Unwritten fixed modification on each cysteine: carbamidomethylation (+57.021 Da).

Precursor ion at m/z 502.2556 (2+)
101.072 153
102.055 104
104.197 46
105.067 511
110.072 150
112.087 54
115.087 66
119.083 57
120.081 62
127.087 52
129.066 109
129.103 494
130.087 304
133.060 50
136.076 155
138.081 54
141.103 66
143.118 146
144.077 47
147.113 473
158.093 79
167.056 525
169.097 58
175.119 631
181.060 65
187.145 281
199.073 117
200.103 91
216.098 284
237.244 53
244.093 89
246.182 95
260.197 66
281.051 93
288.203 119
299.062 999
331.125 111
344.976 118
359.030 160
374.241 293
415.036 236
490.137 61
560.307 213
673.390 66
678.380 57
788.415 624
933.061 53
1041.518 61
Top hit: SQDIGEGAVK (confidence 0.99)
Precursor error: -1.5 ppm; Matched intensity: 39%; Bond coverage: 6 of 9; Neutral mass: 1002.497 Da; Order not fixed by the main ion series: S1-Q2, G5-E6, G7-A8
Fragment ions: 101.072 -> immonium Q, 102.055 -> immonium E, 129.103 -> y(1)-H2O, 130.087 -> y(1)-NH3, 147.113 -> y(1), 199.073 -> b(2)-NH3, 216.098 -> b(2), 244.093 -> int GEG, 246.182 -> y(2), 331.125 -> b(3), 374.241 -> y(4), 560.307 -> y(6), 673.390 -> y(7), 788.415 -> y(8)

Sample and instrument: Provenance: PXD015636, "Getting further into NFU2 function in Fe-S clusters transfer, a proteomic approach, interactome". Source species: Arabidopsis thaliana. Sample conditions: material: aerial tissues of seedlings; time: 2 weeks old; extract: anti-GFP co-immunoprecipitation after formaldehyde crosslinking. The protease used was trypsin. These spectra were measured on Q Exactive. The peak lists were processed by MaxQuant, which moves fragments of known charge to their 1+ m/z.